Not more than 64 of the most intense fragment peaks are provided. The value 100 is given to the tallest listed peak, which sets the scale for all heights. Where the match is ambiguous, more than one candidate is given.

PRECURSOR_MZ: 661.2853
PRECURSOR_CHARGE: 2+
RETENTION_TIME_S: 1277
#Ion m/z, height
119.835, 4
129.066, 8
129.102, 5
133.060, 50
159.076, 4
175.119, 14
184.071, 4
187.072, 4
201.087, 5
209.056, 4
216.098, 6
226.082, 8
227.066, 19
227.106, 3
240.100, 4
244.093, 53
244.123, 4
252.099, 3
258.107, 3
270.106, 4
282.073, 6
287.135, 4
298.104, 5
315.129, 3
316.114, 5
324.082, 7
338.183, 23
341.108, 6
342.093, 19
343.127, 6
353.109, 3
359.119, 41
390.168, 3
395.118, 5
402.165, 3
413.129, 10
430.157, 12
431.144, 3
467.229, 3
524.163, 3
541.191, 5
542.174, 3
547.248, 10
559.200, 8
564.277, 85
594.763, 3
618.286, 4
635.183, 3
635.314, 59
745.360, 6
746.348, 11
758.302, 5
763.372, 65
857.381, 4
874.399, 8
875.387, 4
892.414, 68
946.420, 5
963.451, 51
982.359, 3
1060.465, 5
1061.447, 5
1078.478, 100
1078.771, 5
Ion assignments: y1 at 175.119, y2 at 338.183, y3 at 467.229, y4 at 564.277, y5 at 635.314, y6 at 763.372, y7 at 892.414, y8 at 963.451, y9 at 1078.478, b2 at 244.093, b3 at 359.119, b4 at 430.157, b5 at 559.200, b7 at 758.302, y4-NH3 at 547.248, y5-NH3 at 618.286, y6-H2O at 745.360, y6-NH3 at 746.348, y7-H2O at 874.399, y7-NH3 at 875.387, y8-NH3 at 946.420, y9-H2O at 1060.465, y9-NH3 at 1061.447, y10-H2O 2+ at 594.763, b2-H2O at 226.082, b2-NH3 at 227.066, b3-H2O at 341.108, b3-NH3 at 342.093, b4-NH3 at 413.129, b5-H2O at 541.191, b5-NH3 at 542.174, a2 at 216.098, a4 at 402.165, int(DA-CO) at 159.076, int(DA) at 187.072, int(AE) at 201.087, int(EQ-H2O) at 240.100, int(EQ) at 258.107, int(DAE-H2O) at 298.104, int(QDA) at 315.129, int(DAE) at 316.114, int(PEY) at 390.168
Possible sequences:
- DQDAEQAPEYR, near certain, 99%
PTMs: none | Molecular formula: C54H80N16O23 | Precursor mass error: -1.6 ppm | Explained intensity: 85% | Cleavages seen: 9 of 10 | Protein match: Myelin-oligodendrocyte glycoprotein (Mog, Q61885) | Residues: 84-94 | Order taken from the database: D1-Q2

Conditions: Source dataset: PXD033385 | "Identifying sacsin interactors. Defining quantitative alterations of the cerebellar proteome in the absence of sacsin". Species in the dataset: Homo sapiens and Mus musculus. Experimental condition: strain: C57BL/6; material: cerebellum; genotype: Sacs knockout; extract: whole tissue lysate (8 M urea); method: Orbitrap Exploris 480. Digestion enzyme: trypsin. Fragment ions were generated by HCD.